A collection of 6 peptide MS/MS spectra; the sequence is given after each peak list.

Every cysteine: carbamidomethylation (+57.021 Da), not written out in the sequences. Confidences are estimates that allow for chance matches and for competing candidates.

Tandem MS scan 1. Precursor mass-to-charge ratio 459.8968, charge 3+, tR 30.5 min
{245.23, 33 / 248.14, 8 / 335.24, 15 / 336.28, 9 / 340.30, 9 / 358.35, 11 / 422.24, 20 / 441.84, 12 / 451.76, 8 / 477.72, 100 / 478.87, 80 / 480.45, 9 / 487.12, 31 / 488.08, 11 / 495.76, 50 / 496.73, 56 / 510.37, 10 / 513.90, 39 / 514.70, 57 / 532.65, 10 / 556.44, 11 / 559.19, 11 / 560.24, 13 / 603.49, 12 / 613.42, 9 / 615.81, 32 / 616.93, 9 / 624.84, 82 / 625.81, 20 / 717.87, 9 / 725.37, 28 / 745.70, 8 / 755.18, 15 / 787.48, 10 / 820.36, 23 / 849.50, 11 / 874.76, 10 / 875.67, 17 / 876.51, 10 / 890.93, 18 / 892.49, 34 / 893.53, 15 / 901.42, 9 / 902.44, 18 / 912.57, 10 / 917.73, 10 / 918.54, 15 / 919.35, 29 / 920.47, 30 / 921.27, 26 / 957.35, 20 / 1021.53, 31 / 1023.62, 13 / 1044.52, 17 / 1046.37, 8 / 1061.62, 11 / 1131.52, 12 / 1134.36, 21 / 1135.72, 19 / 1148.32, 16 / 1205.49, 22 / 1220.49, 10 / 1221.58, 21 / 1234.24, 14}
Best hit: ETSSHVPHEINK, probability 99%
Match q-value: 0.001; From protein: RAS guanyl-releasing protein 1 (Rasgrp1, Q9Z1S3); Protein positions: 311-322; Observed mass: 1376.669 Da
Peak labels:
m/z 245.23: z2
m/z 248.14: c2
m/z 335.24: c3
m/z 358.35: z3
m/z 422.24: c4
m/z 487.12: z4
m/z 559.19: c5
m/z 624.84: c11^2
m/z 755.18: c7
m/z 820.36: z7
m/z 892.49: c8
m/z 957.35: z8
m/z 1021.53: c9
m/z 1044.52: z9
m/z 1131.52: z10
m/z 1134.36: c10

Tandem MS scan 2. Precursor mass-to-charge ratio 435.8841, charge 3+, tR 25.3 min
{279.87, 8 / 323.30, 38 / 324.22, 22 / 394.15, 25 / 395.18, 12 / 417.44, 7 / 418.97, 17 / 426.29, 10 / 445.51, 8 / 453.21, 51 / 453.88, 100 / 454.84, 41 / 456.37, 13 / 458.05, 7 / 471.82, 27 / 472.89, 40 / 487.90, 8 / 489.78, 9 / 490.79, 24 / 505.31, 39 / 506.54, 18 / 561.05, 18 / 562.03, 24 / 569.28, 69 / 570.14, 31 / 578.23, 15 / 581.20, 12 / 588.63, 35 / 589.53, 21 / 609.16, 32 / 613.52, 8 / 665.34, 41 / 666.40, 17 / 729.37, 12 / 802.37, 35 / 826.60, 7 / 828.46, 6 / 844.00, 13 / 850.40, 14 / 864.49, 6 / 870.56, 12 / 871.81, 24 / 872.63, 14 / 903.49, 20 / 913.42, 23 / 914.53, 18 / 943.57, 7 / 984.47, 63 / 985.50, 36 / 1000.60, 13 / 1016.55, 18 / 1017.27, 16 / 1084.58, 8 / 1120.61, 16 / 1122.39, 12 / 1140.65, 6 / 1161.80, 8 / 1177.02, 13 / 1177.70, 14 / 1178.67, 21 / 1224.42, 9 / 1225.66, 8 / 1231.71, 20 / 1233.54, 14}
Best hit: APHASPSHTLCK, probability 99%
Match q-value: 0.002; From protein: SH2 domain-containing protein 3C (Sh2d3c, Q9QZS8); Protein positions: 461-472; Observed mass: 1304.630 Da
Peak labels:
m/z 323.30: c3
m/z 394.15: c4
m/z 505.31: z4
m/z 578.23: c6
m/z 588.63: c11^2
m/z 665.34: c7
m/z 729.37: z6
m/z 802.37: c8
m/z 903.49: c9
m/z 913.42: z8
m/z 984.47: z9
m/z 1016.55: c10

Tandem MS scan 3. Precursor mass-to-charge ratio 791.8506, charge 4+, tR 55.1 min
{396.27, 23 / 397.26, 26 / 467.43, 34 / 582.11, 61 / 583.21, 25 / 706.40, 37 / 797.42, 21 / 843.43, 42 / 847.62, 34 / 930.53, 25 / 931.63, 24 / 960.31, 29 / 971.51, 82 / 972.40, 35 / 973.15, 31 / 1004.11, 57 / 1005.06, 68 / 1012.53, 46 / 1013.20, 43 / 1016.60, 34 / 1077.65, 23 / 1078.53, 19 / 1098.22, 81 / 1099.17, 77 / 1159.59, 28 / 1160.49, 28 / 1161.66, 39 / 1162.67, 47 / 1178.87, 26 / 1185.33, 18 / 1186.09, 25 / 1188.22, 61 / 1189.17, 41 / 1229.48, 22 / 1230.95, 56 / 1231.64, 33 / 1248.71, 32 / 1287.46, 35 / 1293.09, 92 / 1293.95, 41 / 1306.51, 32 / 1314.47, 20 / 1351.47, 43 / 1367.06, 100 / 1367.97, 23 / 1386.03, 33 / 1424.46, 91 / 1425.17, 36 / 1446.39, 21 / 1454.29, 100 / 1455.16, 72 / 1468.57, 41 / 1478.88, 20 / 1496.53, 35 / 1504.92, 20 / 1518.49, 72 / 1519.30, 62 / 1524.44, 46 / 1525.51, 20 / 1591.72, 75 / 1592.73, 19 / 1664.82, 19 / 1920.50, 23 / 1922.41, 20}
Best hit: TNSDSALHQSTM(ox)TPSQAESFTGGSQDAHQK, probability 99%
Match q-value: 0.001; From protein: CREB-regulated transcription coactivator 1 (Crtc1, Q68ED7); Protein positions: 149-178; Observed mass: 3163.373 Da
Peak labels:
m/z 396.27: z3
m/z 467.43: z4
m/z 582.11: z5
m/z 706.40: c7
m/z 797.42: z7
m/z 843.43: c8
m/z 930.53: z18^2
m/z 960.31: c18^2
m/z 971.51: c9
m/z 1004.11: z19^2 or c19^2
m/z 1012.53: z10
m/z 1077.65: c20^2
m/z 1098.22: z21^2
m/z 1159.59: z11 or c11
m/z 1185.33: c23^2
m/z 1230.95: z23^2
m/z 1287.46: z24^2
m/z 1306.51: c12
m/z 1386.03: c27^2
m/z 1454.29: c28^2
m/z 1518.49: c29^2
m/z 1524.44: z29^2
m/z 1591.72: c15

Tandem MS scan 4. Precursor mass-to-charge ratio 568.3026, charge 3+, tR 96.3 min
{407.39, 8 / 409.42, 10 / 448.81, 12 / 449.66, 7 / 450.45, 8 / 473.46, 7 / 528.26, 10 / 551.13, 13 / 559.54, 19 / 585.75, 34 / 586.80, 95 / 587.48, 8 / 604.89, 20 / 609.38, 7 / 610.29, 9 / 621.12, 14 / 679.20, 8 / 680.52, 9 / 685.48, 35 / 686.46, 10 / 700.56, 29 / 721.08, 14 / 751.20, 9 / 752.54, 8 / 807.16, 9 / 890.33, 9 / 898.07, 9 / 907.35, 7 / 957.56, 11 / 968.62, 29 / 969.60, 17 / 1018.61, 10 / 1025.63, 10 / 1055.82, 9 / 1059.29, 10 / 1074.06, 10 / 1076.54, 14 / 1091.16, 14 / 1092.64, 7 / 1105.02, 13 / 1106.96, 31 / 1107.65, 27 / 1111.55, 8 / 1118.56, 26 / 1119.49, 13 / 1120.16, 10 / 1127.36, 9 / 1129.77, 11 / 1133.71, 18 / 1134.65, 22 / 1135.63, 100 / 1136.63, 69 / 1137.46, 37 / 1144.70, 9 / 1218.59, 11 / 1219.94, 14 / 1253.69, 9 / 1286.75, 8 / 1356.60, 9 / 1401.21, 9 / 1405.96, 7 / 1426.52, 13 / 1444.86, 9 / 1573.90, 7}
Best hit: M(ox)IENASEVLITPLEK, probability 90%
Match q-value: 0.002; From protein: Rho GTPase-activating protein 26 (Arhgap26, Q6ZQ82); Protein positions: 104-118; Observed mass: 1701.886 Da
Peak labels:
m/z 407.39: c3
m/z 448.81: z8^2
m/z 679.20: c6
m/z 907.35: c8
m/z 1025.63: z9
m/z 1133.71: c10
m/z 1444.86: c13
m/z 1573.90: c14

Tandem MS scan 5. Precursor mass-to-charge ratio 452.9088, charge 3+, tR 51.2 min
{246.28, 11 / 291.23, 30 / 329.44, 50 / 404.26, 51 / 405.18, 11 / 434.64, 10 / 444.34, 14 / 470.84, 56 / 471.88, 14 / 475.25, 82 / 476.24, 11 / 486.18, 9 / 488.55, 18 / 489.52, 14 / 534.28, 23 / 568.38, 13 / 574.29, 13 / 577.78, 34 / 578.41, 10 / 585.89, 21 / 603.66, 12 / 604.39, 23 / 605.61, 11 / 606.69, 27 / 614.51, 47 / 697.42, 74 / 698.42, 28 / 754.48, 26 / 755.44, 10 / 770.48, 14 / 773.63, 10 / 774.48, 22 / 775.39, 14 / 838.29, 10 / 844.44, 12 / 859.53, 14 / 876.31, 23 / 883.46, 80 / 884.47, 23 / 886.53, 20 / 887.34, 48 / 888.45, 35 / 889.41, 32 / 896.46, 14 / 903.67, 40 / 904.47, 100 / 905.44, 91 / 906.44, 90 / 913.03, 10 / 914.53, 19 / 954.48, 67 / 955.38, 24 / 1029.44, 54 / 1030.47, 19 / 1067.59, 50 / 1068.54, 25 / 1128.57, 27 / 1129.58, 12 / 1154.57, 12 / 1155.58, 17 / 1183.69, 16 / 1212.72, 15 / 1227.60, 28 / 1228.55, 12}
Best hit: EGSLAEGRPDVVK, probability 99%
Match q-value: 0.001; From protein: Breast cancer anti-estrogen resistance protein 3 homolog (Bcar3, Q9QZK2); Protein positions: 269-281; Observed mass: 1355.705 Da
Peak labels:
m/z 291.23: c3
m/z 404.26: c4
m/z 444.34: z4
m/z 475.25: c5
m/z 534.28: z10^2
m/z 577.78: z11^2
m/z 604.39: c6
m/z 614.51: c12^2
m/z 697.42: z6
m/z 754.48: z7
m/z 883.46: z8
m/z 914.53: c9
m/z 954.48: z9
m/z 1029.44: c10
m/z 1067.59: z10
m/z 1128.57: c11
m/z 1154.57: z11
m/z 1227.60: c12

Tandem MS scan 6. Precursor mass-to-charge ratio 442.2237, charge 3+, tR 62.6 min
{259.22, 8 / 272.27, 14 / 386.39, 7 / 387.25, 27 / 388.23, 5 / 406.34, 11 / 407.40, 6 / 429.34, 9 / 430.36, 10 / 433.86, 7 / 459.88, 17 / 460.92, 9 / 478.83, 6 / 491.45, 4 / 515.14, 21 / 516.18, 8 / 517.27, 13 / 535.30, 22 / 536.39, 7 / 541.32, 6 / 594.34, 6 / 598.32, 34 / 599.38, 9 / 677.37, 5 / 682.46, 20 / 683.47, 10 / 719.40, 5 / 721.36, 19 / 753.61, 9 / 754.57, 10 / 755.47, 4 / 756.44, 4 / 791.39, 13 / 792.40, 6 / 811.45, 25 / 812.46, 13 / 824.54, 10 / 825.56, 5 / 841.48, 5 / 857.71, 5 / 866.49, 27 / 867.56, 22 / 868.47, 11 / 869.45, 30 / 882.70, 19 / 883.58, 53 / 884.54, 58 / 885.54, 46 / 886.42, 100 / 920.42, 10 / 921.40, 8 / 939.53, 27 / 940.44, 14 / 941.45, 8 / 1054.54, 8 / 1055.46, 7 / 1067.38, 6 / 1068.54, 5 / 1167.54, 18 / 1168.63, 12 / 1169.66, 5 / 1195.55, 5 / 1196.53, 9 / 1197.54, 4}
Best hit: IQQM(ox)KEEFQK, probability 90%
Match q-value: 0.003; From protein: Pericentrin (Pcnt, P48725); Protein positions: 488-497; Observed mass: 1323.649 Da
Peak labels:
m/z 259.22: z2 or c2
m/z 387.25: c3
m/z 406.34: z3
m/z 535.30: z4
m/z 598.32: z9^2 or c9^2
m/z 791.39: c6
m/z 920.42: c7
m/z 939.53: z7

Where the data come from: Species: Mus musculus. Protein digestion was performed with trypsin. MS instrument: LTQ Orbitrap Velos | fragmentation: ETD. The fragment scans are low resolution (about ±0.5 m/z).